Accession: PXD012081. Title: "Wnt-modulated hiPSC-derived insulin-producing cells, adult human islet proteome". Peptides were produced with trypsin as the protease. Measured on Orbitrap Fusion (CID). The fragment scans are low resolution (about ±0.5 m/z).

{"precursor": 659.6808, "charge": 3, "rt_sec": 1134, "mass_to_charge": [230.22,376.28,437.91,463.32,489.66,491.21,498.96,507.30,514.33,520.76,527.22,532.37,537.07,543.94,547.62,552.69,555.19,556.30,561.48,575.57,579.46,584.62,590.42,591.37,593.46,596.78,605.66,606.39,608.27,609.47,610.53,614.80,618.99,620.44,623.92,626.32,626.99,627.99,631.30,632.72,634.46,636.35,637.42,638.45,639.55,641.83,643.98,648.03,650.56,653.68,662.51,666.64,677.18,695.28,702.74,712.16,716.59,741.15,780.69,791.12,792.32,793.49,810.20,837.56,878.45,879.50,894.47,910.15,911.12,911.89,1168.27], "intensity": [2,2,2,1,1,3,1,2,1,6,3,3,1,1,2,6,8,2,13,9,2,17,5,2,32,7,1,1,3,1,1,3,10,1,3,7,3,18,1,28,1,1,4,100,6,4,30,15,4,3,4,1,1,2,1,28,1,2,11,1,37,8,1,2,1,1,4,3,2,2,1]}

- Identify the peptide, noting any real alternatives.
  1. [+42.0106]-M[+15.9949]NNHVSSK[+229.1629]PSTMK[+229.1629] 99%

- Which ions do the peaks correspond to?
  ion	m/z
y(1)	376.28
y(10)+++	520.76
a(4)	527.22
b(4)	555.19
b(4) iso1	556.30
y(6)++	575.57
b(8)-H2O++	584.62
y(3)-H2O	590.42
b(8)++	593.46
y(12)+++	596.78
y(3)	608.27
y(7)++	618.99
a(5)	626.32
b(9)-H2O++	632.72
b(9)++	641.83
y(8)++	662.51
y(9)++	712.16
y(10)++	780.69
y(5)	792.32
y(5) iso1	793.49
y(12)++	894.47

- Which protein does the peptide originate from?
  Fatty acid CoA ligase Acsl3 (ACSL3, O95573), residues 1 to 13.